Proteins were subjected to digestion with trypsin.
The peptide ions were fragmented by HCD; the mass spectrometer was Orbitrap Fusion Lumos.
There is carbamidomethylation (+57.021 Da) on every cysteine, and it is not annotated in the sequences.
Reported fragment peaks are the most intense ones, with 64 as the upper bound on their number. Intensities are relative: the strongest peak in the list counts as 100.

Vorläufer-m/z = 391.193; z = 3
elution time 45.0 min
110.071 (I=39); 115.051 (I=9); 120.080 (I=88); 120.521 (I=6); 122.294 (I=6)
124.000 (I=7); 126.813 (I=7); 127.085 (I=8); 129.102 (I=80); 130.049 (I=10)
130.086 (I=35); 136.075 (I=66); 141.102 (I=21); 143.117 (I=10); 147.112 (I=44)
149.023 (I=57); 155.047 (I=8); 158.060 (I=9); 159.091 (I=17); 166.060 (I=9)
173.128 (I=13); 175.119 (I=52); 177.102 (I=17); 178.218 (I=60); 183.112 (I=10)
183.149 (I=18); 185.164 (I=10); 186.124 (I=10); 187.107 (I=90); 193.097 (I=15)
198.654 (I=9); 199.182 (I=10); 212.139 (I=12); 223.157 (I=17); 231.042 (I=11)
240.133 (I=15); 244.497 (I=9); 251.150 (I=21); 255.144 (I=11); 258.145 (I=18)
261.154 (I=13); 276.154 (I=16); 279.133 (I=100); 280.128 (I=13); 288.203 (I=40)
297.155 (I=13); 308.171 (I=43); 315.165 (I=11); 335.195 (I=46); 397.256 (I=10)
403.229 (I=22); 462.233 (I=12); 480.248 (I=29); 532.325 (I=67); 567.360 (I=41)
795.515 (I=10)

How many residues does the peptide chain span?
A total of 10 residues.

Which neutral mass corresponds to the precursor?
1170.557 Da = 3 × (m/z − 1.00728).

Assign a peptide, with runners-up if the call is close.
KGEFETGFEK
How sure: very strong, 99%
Other possibilities: -

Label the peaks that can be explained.
F immonium 120.080, y1-H2O 129.102, y1-NH3 130.086, y1 147.112, b2 186.124, y2-H2O 258.145, y2 276.154, b3-H2O 297.155, b3 315.165, b4 462.233, y4 480.248

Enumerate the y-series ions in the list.
y1, y2 and y4.

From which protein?
Eukaryotic peptide chain release factor GTP-binding subunit ERF3B (GSPT2, Q8IYD1), residues 316 to 325; the same sequence is also encoded elsewhere (other genes: 1).